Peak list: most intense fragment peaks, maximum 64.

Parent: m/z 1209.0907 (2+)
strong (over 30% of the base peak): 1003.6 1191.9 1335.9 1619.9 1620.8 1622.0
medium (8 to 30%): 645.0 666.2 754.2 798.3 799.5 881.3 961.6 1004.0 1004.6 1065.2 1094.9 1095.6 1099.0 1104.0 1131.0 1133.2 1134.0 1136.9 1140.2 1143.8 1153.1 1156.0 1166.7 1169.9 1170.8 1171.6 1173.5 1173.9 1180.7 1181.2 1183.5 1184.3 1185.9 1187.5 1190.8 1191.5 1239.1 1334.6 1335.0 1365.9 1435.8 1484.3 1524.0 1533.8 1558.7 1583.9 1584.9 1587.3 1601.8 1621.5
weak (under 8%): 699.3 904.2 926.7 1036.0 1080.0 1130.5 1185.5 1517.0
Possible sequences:
* SFFDDSVPSTPAYPGNLFAEKK (confidence 90%)
Mods: none
Calculated monoisotopic mass: 2416.1587 Da
Matched intensity: 30%
Neutral mass: 2416.167 Da
Assigned peaks: 1003.6 y9 | 1166.7 y10 +Y | 1334.6 y12 +PA | 1435.8 y13 +T | 1619.9 y15 +PS | 699.3 b6 | 798.3 b7 +V | 1180.7 b11 | 1620.8 y15+i

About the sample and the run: Taxon: Arabidopsis thaliana. The protease used was trypsin. MS2 spectra: CID, acquired on Orbitrap Fusion. Low-resolution MS/MS; allow 0.5 m/z on fragment masses.